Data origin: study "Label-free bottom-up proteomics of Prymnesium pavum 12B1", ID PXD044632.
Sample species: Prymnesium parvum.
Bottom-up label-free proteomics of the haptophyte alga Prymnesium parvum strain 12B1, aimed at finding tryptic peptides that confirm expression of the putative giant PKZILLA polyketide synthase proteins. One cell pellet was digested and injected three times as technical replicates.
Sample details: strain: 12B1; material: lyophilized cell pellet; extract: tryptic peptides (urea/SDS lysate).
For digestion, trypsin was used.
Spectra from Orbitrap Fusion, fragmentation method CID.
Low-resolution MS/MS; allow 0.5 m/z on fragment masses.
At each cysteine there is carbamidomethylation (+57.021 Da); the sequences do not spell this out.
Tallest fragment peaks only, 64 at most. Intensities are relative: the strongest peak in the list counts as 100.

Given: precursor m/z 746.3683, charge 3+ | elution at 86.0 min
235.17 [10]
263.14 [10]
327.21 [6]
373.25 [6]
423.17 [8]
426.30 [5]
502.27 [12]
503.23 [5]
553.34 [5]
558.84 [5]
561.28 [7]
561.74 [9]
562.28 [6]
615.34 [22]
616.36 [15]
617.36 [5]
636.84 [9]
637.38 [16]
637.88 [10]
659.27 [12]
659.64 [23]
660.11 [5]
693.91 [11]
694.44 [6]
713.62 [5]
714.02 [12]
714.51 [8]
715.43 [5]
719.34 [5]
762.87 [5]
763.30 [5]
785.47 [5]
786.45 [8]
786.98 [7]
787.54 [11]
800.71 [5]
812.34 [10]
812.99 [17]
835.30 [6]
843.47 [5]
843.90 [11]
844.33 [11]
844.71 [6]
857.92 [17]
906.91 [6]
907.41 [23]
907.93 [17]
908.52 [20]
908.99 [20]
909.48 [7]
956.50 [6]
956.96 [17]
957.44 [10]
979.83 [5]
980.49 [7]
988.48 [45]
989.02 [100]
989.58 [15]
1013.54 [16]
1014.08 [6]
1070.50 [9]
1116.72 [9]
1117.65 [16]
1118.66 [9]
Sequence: VYCENGELRPFSAVIETPR [high, 99%]
Chemical formula: C98H153N27O31S; Calculated mass: 2236.0947 Da; Error: -5.2 ppm; Explained intensity: 30%; Backbone bonds with an ion: 11 of 18; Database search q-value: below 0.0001; Protein: Beta-mannosidase (AB1Y20_017485, A0AB34JNK7); Organism: Prymnesium parvum; Stretches of unproven order: V1-Y2, G6-L8, P10-S12, T17-R19
Peak labels:
235.17 [10] <a2>
263.14 [10] <b2>
327.21 [6] <?>
373.25 [6] <y3>
423.17 [8] <b3>
426.30 [5] <?>
502.27 [12] <y4>
503.23 [5] <y4 isotope>
553.34 [5] <?>
558.84 [5] <y10^2>
561.28 [7] <?>
561.74 [9] <b9^2>
562.28 [6] <?>
615.34 [22] <y5>
616.36 [15] <?>
617.36 [5] <?>
636.84 [9] <y11^2>
637.38 [16] <?>
637.88 [10] <?>
659.27 [12] <y17^3>
659.64 [23] <?>
660.11 [5] <?>
693.91 [11] <?>
694.44 [6] <?>
713.62 [5] <?>
714.02 [12] <?>
714.51 [8] <y6>
715.43 [5] <?>
719.34 [5] <?>
762.87 [5] <?>
763.30 [5] <?>
785.47 [5] <y7>
786.45 [8] <y14^2>
786.98 [7] <?>
787.54 [11] <?>
800.71 [5] <?>
812.34 [10] <b14^2>
812.99 [17] <?>
835.30 [6] <b7-NH3>
843.47 [5] <?>
843.90 [11] <y15^2>
844.33 [11] <?>
844.71 [6] <?>
857.92 [17] <?>
906.91 [6] <?>
907.41 [23] <?>
907.93 [17] <y16^2>
908.52 [20] <?>
908.99 [20] <?>
909.48 [7] <?>
956.50 [6] <?>
956.96 [17] <?>
957.44 [10] <?>
979.83 [5] <?>
980.49 [7] <?>
988.48 [45] <y17^2>
989.02 [100] <?>
989.58 [15] <?>
1013.54 [16] <?>
1014.08 [6] <?>
1070.50 [9] <?>
1116.72 [9] <y10>
1117.65 [16] <?>
1118.66 [9] <?>